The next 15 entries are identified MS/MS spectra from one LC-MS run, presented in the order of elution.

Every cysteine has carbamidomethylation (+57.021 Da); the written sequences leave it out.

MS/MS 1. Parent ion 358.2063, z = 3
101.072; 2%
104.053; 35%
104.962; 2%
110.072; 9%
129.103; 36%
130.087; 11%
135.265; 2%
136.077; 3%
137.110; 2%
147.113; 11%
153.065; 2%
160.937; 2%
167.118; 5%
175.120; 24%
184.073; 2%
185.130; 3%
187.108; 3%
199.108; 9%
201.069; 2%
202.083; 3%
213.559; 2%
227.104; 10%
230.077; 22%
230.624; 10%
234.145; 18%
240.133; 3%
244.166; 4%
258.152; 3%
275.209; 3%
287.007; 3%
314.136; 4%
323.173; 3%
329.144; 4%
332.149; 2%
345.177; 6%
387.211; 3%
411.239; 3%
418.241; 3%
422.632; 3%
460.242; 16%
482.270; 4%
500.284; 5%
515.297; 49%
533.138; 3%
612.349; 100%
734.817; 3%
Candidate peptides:
- KQAATLPESK | highly likely
Assignments:
y1-H2O: 129.103
y2: 234.145
y4: 460.242
y1: 147.113
y1-NH3: 130.087
y4++: 230.624
y3-H2O: 345.177
b5: 500.284
b5-H2O: 482.270
b2-NH3: 240.133
imm(Q): 101.072

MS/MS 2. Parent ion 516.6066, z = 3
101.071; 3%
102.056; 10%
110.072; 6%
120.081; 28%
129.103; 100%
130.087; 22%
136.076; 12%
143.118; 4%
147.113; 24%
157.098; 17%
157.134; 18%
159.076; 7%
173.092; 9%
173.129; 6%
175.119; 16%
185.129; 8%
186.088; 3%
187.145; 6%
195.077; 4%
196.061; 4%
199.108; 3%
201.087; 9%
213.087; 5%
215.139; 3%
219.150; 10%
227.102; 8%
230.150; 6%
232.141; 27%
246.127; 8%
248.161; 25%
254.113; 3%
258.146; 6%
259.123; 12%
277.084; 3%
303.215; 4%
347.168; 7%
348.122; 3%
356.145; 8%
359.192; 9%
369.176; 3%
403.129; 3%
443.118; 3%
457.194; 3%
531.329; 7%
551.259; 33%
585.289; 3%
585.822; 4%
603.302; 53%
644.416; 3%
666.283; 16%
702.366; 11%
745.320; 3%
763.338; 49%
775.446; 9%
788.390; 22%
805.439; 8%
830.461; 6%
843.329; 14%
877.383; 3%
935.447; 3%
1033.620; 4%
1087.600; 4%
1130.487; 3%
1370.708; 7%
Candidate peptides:
- IAEM(+15.99)SGIKVPEETK | almost certain
Assignments:
y1-H2O: 129.103
y5: 603.302
y2: 248.161
y1: 147.113
y1-NH3: 130.087
a2: 157.134
y6: 702.366
imm(E): 102.056
y3-H2O: 359.192
b2: 185.129
internal PEE: 356.145
y7: 830.461
internal SGI: 258.146
y2-H2O: 230.150
y10: 1087.600
y5-H2O: 585.289
internal AEM(+15.99): 348.122
internal PEET: 457.194

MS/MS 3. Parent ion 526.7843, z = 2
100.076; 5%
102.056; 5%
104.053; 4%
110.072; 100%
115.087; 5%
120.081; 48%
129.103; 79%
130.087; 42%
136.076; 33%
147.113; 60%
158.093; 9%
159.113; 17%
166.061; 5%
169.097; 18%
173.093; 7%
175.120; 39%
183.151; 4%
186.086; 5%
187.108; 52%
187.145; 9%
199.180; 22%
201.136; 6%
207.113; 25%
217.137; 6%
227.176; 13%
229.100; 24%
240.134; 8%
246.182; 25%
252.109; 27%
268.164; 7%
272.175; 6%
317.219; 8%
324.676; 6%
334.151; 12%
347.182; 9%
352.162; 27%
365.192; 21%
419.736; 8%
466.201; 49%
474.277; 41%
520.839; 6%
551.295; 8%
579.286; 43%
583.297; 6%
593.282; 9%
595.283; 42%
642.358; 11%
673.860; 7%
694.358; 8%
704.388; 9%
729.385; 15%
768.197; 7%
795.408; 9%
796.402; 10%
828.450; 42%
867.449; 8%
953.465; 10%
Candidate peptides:
- DVHNIPMVK | almost certain
Assignments:
imm(H): 110.072
y1-H2O: 129.103
y1: 147.113
a2: 187.108
b4: 466.201
b5: 579.286
y1-NH3: 130.087
y4: 474.277
b3: 352.162
internal HN: 252.109
y2: 246.182
internal PM: 229.100
internal HNI: 365.192
b3-H2O: 334.151
a5: 551.295
y7++: 419.736
imm(M): 104.053

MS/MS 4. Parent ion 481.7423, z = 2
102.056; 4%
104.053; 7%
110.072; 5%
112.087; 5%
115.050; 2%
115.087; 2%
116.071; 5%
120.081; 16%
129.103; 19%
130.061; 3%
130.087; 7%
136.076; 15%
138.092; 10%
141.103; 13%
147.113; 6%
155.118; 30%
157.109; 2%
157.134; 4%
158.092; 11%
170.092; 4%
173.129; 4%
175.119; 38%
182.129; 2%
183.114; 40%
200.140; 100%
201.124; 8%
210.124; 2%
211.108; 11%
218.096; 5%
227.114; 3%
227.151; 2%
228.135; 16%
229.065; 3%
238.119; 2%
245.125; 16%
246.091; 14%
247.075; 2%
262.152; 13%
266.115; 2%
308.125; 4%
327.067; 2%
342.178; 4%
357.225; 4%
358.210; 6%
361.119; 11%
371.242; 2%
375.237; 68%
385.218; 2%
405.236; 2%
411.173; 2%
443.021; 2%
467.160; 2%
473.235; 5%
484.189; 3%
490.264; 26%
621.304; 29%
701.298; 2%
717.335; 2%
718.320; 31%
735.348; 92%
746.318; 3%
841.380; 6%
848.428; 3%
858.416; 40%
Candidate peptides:
- NLNMDLSR | almost certain
Assignments:
a2: 200.140
y6: 735.348
y3: 375.237
internal LS-H2O: 183.114
y1: 175.119
y6-NH3: 718.320
y5: 621.304
y4: 490.264
b2: 228.135
y2-NH3: 245.125
internal NM: 246.091
y2: 262.152
internal NMD: 361.119
y1-NH3: 158.092
b2-NH3: 211.108
internal LS: 201.124
imm(M): 104.053
y3-NH3: 358.210
imm(R-NH3): 112.087
internal NM-CO: 218.096
internal LS-CO: 173.129
y3-H2O: 357.225
b3: 342.178
y7: 848.428
y6-H2O: 717.335
y1-H2O: 157.109
internal MD: 247.075
b2-H2O: 210.124

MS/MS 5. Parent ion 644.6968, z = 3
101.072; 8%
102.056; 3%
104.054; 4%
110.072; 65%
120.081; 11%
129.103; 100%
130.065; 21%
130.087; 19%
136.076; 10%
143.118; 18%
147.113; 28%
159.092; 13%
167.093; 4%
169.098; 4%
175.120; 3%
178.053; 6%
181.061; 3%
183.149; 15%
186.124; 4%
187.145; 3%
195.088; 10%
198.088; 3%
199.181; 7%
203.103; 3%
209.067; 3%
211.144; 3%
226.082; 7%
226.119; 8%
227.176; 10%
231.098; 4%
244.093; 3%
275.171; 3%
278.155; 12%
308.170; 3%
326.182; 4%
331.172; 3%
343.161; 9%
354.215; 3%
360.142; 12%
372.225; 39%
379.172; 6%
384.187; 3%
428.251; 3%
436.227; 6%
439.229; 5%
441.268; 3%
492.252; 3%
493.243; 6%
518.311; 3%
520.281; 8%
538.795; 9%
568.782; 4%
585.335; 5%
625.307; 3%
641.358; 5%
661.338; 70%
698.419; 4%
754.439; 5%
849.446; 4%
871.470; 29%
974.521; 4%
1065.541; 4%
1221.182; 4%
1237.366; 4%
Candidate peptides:
- GLKENVIIGHPIPAGTGMK | almost certain
Assignments:
y1-H2O: 129.103
y7: 661.338
imm(H): 110.072
y9: 871.470
y1: 147.113
y1-NH3: 130.087
a2: 143.118
y2: 278.155
internal ENV: 343.161
internal PAG: 226.119
y4: 436.227
y5: 493.243
b7: 754.439
b6: 641.358
imm(M): 104.054
y11: 1065.541
imm(E): 102.056
internal IGH: 308.170
b4: 428.251
y7++: 331.172
internal PAGTG: 384.187

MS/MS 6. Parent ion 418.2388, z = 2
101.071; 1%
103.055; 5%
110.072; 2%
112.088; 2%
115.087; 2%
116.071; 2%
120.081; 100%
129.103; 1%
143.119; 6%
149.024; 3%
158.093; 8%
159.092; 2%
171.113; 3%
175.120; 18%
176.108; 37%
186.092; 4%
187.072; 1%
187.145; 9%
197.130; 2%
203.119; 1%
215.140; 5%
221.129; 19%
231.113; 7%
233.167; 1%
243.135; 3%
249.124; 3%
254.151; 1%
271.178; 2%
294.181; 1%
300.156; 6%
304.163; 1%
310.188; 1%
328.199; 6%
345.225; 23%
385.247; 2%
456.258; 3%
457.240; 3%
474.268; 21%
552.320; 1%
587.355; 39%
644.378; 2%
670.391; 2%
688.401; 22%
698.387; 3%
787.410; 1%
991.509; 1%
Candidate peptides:
- FTLEGIR | almost certain
Assignments:
imm(F): 120.081
y5: 587.355
y3: 345.225
y6: 688.401
y4: 474.268
a2: 221.129
y1: 175.120
internal TL-CO: 187.145
y1-NH3: 158.093
b2-H2O: 231.113
internal LEG: 300.156
internal GI-CO: 143.119
y3-NH3: 328.199
internal TL: 215.140
internal GI: 171.113
y4-NH3: 457.240
b2: 249.124
y4-H2O: 456.258
internal LE: 243.135
internal TL-H2O: 197.130
y6-H2O: 670.391
y2-NH3: 271.178
imm(R-NH3): 112.088
internal EG: 187.072
y5++: 294.181

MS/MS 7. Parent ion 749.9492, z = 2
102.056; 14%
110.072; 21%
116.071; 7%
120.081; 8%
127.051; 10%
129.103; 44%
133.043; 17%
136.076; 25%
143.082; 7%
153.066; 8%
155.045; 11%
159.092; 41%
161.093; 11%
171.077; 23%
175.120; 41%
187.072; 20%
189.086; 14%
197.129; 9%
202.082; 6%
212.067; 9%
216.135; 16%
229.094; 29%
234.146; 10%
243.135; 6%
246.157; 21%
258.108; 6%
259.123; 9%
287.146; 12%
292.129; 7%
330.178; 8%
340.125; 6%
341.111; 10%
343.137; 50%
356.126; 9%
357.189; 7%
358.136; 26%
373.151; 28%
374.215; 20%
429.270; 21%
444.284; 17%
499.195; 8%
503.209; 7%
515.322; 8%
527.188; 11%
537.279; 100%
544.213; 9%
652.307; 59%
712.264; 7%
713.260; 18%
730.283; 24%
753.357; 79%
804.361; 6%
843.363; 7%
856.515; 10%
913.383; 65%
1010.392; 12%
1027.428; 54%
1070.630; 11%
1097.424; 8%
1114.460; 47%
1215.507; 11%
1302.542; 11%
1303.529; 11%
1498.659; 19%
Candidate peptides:
- SKNVTILLDAPISK | highly likely
Assignments:
y1-H2O: 129.103
y4: 444.284
b2: 216.135
y8: 856.515
y2: 234.146
b3: 330.178
y5: 515.322
Further peaks fit a co-eluting peptide: NGGEWGEITSTSNCTDYQAR (3+), giving y1 175.120, b3 229.094, y2 246.157, b4 358.136, y3 374.215, y4 537.279, b5 544.213, y5 652.307, b7 730.283, y6 753.357, b8 843.363, y7 913.383, y8 1027.428, y9 1114.460, y10 1215.507, y11 1302.542

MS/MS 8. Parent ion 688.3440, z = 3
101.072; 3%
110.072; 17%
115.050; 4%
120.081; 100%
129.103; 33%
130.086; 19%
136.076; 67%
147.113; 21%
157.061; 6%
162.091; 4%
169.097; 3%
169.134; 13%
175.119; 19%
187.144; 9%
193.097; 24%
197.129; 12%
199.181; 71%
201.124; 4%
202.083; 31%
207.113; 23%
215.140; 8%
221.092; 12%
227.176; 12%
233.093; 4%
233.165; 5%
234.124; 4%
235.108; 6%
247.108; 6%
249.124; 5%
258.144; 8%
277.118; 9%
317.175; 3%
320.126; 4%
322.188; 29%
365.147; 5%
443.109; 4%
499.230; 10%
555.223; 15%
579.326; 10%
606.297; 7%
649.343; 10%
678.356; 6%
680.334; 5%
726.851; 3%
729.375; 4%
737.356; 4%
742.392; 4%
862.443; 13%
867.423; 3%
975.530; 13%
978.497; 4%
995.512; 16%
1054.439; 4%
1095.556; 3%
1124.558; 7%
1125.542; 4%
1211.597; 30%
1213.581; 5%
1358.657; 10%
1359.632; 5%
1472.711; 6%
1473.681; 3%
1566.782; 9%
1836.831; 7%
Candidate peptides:
- LISNYNFSESTLRDFEK | highly likely
Assignments:
imm(F): 120.081
a2: 199.181
imm(Y): 136.076
y1-H2O: 129.103
internal SN: 202.083
y10: 1211.597
internal FS-CO: 207.113
y1: 147.113
y1-NH3: 130.086
y8: 995.512
internal TL-H2O: 197.129
b2: 227.176
y11: 1358.657
internal TL-CO: 187.144
internal FE: 277.118
internal TL: 215.140
y2-H2O: 258.144
y9: 1124.558
y15: 1836.831
y10++: 606.297
internal FS: 235.108
y12: 1472.711
internal FE-CO: 249.124
internal SNY: 365.147
y8-NH3: 978.497
internal IS: 201.124

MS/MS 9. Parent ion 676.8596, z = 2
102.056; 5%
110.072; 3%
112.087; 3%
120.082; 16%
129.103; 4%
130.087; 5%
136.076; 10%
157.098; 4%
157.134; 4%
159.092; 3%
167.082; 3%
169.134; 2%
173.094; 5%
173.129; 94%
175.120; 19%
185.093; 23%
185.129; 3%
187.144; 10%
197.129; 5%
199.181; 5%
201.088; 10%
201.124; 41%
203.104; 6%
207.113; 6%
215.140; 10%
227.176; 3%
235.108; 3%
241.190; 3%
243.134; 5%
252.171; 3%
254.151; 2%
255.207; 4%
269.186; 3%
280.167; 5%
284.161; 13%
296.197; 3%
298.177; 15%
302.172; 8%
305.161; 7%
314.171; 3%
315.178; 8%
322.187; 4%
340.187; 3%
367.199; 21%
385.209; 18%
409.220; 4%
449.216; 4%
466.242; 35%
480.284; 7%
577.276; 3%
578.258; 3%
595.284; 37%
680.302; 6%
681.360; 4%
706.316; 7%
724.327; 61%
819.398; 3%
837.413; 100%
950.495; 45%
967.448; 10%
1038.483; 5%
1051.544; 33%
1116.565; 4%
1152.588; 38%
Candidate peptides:
- SLTTLLEEGSFR | almost certain
Assignments:
y7: 837.413
a2: 173.129
y6: 724.327
y8: 950.495
b2: 201.124
y10: 1152.588
y5: 595.284
y4: 466.242
y9: 1051.544
internal TT-H2O: 185.093
y1: 175.120
b4-H2O: 385.209
imm(F): 120.082
b3-H2O: 284.161
internal LT: 215.140
internal LT-CO: 187.144
b3: 302.172
y2-NH3: 305.161
y6-H2O: 706.316
internal TT: 203.104
internal SF-CO: 207.113
imm(E): 102.056
internal LE: 243.134
internal LT-H2O: 197.129
internal LL-CO: 199.181
y4-NH3: 449.216
y2: 322.187
y3: 409.220
y5-NH3: 578.258
y7-H2O: 819.398
y5-H2O: 577.276
internal LL: 227.176
internal SF: 235.108
imm(R-NH3): 112.087
Further peaks fit a co-eluting peptide: AELASSLGMMWR (2+), giving b2 201.088, b3 314.171, y5 680.302, y8 967.448, y9 1038.483

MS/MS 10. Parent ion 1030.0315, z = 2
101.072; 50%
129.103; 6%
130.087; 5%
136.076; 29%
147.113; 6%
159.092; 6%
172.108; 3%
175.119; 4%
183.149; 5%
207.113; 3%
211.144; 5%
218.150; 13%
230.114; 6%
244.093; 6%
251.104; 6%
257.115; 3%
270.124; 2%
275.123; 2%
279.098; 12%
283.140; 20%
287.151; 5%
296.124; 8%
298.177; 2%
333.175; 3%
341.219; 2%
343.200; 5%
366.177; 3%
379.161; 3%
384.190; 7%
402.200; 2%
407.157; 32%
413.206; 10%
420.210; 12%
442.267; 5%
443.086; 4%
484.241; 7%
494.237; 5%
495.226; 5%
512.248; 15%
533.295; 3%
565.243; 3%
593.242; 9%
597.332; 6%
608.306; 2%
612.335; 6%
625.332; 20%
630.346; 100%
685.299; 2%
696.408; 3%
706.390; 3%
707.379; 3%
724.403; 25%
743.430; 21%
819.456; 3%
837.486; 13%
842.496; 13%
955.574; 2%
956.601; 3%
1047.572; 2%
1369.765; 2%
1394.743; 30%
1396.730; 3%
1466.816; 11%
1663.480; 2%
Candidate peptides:
- YDQWPGQTQIVIPLSDAK | almost certain
Assignments:
y6: 630.346
imm(Q): 101.072
b3: 407.157
imm(Y): 136.076
y7: 743.430
internal PGQTQI: 625.332
internal PGQ: 283.140
internal PGQTQ: 512.248
y2: 218.150
y8: 842.496
b2: 279.098
y4: 420.210
y14: 1466.816
internal PLSD: 413.206
b4: 593.242
internal PGQT: 384.190
internal PLSDA: 484.241
internal DQ: 244.093
internal QT: 230.114
y1-H2O: 129.103
imm(W): 159.092
y1: 147.113
a2: 251.104
y6-H2O: 612.335
y1-NH3: 130.087
internal IP-CO: 183.149
internal IP: 211.144
internal TQIV: 442.267
internal TQI: 343.200
y3: 333.175
y5: 533.295
a3: 379.161
a4: 565.243
internal QIV: 341.219
y13: 1369.765
internal PLS: 298.177
y4-H2O: 402.200
y9: 955.574

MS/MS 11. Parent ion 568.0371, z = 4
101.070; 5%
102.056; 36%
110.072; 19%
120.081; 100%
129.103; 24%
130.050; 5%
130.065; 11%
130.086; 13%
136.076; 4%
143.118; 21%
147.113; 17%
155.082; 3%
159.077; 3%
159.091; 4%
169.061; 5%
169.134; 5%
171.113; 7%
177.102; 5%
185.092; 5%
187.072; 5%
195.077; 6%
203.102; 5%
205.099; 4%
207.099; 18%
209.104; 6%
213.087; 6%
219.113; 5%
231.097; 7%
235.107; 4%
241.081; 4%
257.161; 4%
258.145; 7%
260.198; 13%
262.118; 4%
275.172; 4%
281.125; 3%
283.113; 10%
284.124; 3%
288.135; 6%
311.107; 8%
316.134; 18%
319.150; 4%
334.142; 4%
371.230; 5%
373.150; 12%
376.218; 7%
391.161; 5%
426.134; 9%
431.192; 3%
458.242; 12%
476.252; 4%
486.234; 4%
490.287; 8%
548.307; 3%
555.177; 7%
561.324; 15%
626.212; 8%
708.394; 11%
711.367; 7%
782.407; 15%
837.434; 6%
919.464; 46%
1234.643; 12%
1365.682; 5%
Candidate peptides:
- EGFGIETGLMTTIHAYTATQK | almost certain
Assignments:
imm(F): 120.081
y8: 919.464
a1: 102.056
y1-H2O: 129.103
internal GI-CO: 143.118
imm(H): 110.072
b3-H2O: 316.134
y1: 147.113
y7: 782.407
y1-NH3: 130.086
y11: 1234.643
b4-H2O: 373.150
y6: 711.367
y2-NH3: 258.145
internal GI: 171.113
y3: 376.218
internal ET: 231.097
internal HA: 209.104
internal ET-H2O: 213.087
internal TT-H2O: 185.092
y12: 1365.682
b2-H2O: 169.061
b4: 391.161
imm(Q): 101.070
b2: 187.072
internal GF-CO: 177.102
internal TT: 203.102
imm(Y): 136.076
b5-H2O: 486.234
internal GF: 205.099
y2: 275.172
internal GFG: 262.118
internal AY: 235.107
b3: 334.142
y2-H2O: 257.161
a2: 159.077
y5: 548.307

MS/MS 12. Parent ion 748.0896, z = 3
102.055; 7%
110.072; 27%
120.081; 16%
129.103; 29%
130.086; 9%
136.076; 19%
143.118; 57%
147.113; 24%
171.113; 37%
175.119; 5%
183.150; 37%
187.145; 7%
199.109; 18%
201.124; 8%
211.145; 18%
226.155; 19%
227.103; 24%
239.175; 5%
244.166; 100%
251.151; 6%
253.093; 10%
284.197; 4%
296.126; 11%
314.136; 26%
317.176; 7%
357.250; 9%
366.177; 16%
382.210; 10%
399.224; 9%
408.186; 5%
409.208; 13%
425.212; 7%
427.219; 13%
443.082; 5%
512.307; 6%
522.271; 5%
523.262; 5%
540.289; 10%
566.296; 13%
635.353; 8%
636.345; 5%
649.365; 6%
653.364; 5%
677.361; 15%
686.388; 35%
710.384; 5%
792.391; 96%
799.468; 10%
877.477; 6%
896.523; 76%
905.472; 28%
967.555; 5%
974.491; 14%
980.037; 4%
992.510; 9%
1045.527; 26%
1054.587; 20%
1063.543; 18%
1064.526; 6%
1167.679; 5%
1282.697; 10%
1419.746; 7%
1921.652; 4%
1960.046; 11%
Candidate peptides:
- GLIPESILHDISAPIGNASLPK | almost certain
Assignments:
y2: 244.166
y9: 896.523
a2: 143.118
internal IP-CO: 183.150
b2: 171.113
y7: 686.388
y1-H2O: 129.103
imm(H): 110.072
internal PES: 314.136
internal PE: 227.103
y1: 147.113
y11: 1054.587
y2-H2O: 226.155
internal PE-CO: 199.109
internal IP: 211.145
internal LHD: 366.177
internal PESILH: 677.361
internal IPES: 427.219
internal PES-H2O: 296.126
internal PIGN: 382.210
internal HD: 253.093
y13: 1282.697
y8: 799.468
y3: 357.250
y1-NH3: 130.086
internal SI: 201.124
imm(E): 102.055
y14: 1419.746
internal LH: 251.151
y10: 967.555
y14++: 710.384
y12: 1167.679
b3: 284.197
y19++: 980.037

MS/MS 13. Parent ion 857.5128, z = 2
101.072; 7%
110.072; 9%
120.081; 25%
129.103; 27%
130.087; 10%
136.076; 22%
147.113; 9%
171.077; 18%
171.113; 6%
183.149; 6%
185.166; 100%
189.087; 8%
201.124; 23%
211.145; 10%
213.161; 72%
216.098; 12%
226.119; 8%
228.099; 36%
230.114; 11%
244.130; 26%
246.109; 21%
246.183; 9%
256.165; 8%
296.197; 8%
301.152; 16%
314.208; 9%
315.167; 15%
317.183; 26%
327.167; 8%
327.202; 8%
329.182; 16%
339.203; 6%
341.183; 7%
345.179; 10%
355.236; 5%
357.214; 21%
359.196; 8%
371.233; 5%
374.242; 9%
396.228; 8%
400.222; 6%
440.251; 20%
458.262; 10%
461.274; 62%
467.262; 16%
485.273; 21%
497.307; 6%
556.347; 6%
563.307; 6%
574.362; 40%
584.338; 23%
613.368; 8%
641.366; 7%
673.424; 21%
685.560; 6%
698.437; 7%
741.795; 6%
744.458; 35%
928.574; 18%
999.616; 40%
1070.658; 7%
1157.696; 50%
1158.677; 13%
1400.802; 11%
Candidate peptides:
- LVTSGVSAAALAVLSQVK | almost certain
Assignments:
a2: 185.166
b2: 213.161
y4: 461.274
y12: 1157.696
y10: 999.616
y5: 574.362
internal TSG-H2O: 228.099
y7: 744.458
y1-H2O: 129.103
internal SGV: 244.130
internal VT: 201.124
internal TSG: 246.109
y6: 673.424
y3-NH3: 357.214
b5-H2O: 440.251
internal TS-H2O: 171.077
y9: 928.574
internal LSQ: 329.182
internal SAAA: 301.152
internal SQV: 315.167
internal SQ: 216.098
internal SAA: 230.114
y15: 1400.802
y1-NH3: 130.087
b5: 458.262
internal VTSG: 345.179
y1: 147.113
y3: 374.242
b3: 314.208
y2: 246.183
b3-H2O: 296.197
internal AAL: 256.165
internal SGV-H2O: 226.119
internal TS: 189.087
internal AAAL: 327.202
y11: 1070.658
imm(Q): 101.072
y5-H2O: 556.347
internal AV: 171.113
internal ALAV: 355.236

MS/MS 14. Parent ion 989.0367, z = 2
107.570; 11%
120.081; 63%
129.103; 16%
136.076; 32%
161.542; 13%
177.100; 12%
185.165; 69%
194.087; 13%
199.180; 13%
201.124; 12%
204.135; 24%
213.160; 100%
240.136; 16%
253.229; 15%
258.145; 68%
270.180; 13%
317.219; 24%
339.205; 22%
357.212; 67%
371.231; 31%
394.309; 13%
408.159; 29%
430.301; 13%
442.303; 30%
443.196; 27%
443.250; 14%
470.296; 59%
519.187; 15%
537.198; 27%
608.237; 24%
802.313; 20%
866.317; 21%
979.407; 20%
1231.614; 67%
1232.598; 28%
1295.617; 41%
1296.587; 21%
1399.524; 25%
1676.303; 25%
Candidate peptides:
- VILSGLVPYM(+15.99)EAEEILGK | highly likely
Assignments:
b2: 213.160
a2: 185.165
internal LSG: 258.145
y11-CH4SO: 1231.614
internal SGLV: 357.212
b5: 470.296
y11: 1295.617
imm(Y): 136.076
internal ILSG: 371.231
a5: 442.303
internal PYM(+15.99): 408.159
internal PYM(+15.99)E: 537.198
internal PYM(+15.99)EA: 608.237
y3: 317.219
y2: 204.135
y1-H2O: 129.103
internal LSG-H2O: 240.136
internal GLV: 270.180
y4: 430.301

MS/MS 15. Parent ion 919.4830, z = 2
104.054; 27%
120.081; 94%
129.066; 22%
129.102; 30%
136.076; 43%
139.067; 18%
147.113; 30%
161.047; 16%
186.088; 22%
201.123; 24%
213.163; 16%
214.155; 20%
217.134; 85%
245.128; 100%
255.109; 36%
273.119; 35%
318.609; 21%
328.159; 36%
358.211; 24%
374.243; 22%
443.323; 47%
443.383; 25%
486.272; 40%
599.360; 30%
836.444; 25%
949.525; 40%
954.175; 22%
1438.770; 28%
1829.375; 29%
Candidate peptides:
- AGGSMPFLQLVEYANLK | highly likely
Assignments:
imm(F): 120.081
imm(Y): 136.076
y8: 949.525
internal PFLQ: 486.272
b4-H2O: 255.109
b4: 273.119
y1-H2O: 129.102
internal PFLQL: 599.360
y1: 147.113
imm(M): 104.054
y7: 836.444
internal PFL: 358.211
b3: 186.088
b2: 129.066
y3: 374.243

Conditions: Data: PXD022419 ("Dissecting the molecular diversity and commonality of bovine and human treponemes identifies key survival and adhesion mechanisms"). Sample conditions: material: cell pellet. The digest was prepared with trypsin. For these measurements the instrument was Q Exactive.